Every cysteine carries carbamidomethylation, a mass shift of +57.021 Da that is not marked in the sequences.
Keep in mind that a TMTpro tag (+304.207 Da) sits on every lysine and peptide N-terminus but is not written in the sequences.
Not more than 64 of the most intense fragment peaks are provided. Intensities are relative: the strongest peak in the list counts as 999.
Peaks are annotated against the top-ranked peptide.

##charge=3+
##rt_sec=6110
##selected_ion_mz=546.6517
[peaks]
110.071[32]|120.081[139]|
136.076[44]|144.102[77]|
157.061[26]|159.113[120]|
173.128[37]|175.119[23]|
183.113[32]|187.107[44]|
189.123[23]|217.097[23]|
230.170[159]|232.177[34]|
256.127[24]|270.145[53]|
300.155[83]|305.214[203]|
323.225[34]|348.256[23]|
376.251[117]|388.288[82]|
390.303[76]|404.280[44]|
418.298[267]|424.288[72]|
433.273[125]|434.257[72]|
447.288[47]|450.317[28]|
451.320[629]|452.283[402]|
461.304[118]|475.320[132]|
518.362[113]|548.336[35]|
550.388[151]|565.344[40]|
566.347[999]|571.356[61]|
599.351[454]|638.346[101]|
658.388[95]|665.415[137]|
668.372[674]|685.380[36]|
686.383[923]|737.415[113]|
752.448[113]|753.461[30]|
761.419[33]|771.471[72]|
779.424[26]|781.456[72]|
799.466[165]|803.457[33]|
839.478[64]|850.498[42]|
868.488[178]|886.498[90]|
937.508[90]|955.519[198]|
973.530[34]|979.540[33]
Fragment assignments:
- imm. F, 120.081
- internal-SV-CO, 159.113
- internal-SV, 187.107
- tag ion, 305.214
- a1, 424.288
- y1, 451.320
- b1, 452.283
- y2-H2O, 548.336
- y2, 566.347
- a2, 571.356
- b2, 599.351
- a3, 658.388
- y3, 665.415
- b3-H2O, 668.372
- b3, 686.383
- y4, 752.448
- a4, 771.471
- b4-H2O, 781.456
- b4, 799.466
- y5, 839.478
- b5-H2O, 868.488
- b5, 886.498
- b6-H2O, 955.519
- b6, 973.530
Putative IDs:
1. FFSLSSVDK - very high, 99%
Calculated mass: 1636.9322 Da; Precursor mass error: +0.7 ppm; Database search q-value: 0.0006; Source protein: WD repeat domain phosphoinositide-interacting protein 2 (Wipi2, Q80W47); Observed mass: 1636.933 Da; Residues the ladder does not order: none

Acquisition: The biological source of the sample is Mus musculus. The sample: material: chondrocytes; extract: total protein (unenriched); fraction: 09. Enzyme: trypsin. Run on Orbitrap Fusion Lumos.